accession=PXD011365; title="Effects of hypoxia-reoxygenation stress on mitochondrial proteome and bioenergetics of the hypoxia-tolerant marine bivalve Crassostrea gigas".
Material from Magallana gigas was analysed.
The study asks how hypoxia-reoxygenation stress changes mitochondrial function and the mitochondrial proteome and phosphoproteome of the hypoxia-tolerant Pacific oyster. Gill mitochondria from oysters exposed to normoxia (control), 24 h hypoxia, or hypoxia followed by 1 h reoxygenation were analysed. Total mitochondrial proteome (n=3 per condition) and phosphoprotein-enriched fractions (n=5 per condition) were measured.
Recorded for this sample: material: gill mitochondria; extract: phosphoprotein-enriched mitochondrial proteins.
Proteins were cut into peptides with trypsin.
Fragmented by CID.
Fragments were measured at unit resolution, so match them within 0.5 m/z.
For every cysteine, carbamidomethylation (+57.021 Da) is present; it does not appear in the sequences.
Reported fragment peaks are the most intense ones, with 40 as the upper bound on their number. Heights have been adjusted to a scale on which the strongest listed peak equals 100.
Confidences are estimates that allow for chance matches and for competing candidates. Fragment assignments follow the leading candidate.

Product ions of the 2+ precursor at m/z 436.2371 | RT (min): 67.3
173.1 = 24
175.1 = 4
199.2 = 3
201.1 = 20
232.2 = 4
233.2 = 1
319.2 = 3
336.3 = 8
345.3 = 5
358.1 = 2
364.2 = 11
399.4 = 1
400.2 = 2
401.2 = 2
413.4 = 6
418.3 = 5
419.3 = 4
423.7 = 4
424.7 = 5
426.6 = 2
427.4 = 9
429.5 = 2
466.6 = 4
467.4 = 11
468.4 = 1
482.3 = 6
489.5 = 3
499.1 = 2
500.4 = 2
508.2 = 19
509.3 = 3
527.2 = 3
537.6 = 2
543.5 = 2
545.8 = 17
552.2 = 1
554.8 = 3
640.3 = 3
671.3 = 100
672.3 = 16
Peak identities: y(1) +R (175.1); y(2) +G (232.2); y(3) +L (345.3); y(4) +Y (508.2); y(5) +Y (671.3); b(2) +SL (201.1); b(3) +Y (364.2); b(4) +Y (527.2); b(5) +L (640.3); a(2) (173.1); y(5)++ or a(3) (336.3); parent-H2O++ (427.4); y(5) M+1 (672.3)
Best match: SLYYLGR
P(correct): 0.99
Mods: none | Elemental formula: C41H62N10O11 | Calculated mass: 870.4600 Da | Precursor error: -0.4 ppm | Matched intensity: 70% | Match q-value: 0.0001 | Observed mass: 870.460 Da | Order taken from the database: S1-L2